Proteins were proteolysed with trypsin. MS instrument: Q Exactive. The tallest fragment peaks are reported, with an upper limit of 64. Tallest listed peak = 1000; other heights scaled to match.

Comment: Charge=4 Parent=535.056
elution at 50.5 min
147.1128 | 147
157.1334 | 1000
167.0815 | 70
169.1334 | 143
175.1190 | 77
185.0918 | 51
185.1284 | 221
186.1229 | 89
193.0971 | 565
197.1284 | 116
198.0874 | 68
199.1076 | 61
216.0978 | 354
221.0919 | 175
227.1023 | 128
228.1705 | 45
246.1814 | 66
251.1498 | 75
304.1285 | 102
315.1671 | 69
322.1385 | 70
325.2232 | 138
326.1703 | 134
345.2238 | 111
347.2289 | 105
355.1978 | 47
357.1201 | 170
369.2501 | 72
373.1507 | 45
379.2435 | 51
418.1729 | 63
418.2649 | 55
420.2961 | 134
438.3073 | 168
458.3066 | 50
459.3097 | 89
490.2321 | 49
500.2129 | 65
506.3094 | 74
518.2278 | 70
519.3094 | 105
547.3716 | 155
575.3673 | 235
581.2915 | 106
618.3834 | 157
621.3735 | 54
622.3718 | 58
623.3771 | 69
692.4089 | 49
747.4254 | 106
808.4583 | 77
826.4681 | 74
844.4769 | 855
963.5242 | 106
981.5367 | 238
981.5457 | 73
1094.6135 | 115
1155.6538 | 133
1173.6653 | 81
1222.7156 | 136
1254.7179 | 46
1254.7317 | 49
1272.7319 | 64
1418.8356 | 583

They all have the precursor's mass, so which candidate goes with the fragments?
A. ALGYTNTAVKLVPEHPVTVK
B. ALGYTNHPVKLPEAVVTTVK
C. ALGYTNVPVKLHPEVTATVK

C. Match counts for b and y ions: 4 for A, 4 for B and 13 for C.

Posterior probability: 0.99
Identified fragments: y1 at 147.11, a2 at 157.13, internal-VP-CO at 169.13, b2 at 185.13, internal-GY-CO at 193.10, internal-VP at 197.13, internal-TN-H2O at 198.09, internal-PE-CO at 199.11, internal-TN at 216.10, internal-GY at 221.09, internal-PE at 227.10, y2-H2O at 228.17, y2 at 246.18, internal-LH at 251.15, internal-GYT-H2O at 304.13, internal-TNV at 315.17, internal-GYT at 322.14, internal-PVK at 325.22, internal-PEV at 326.17, y3 at 347.23, internal-KLH at 379.24, y4 at 418.26, internal-PVKL at 438.31, y5 at 519.31, internal-PVKLH at 575.37, y6 at 618.38, y7 at 747.43, y8-H2O at 826.47, y8 at 844.48, y9-H2O at 963.52, y9 at 981.54, y10 at 1094.61, y11 at 1222.72, y13 at 1418.84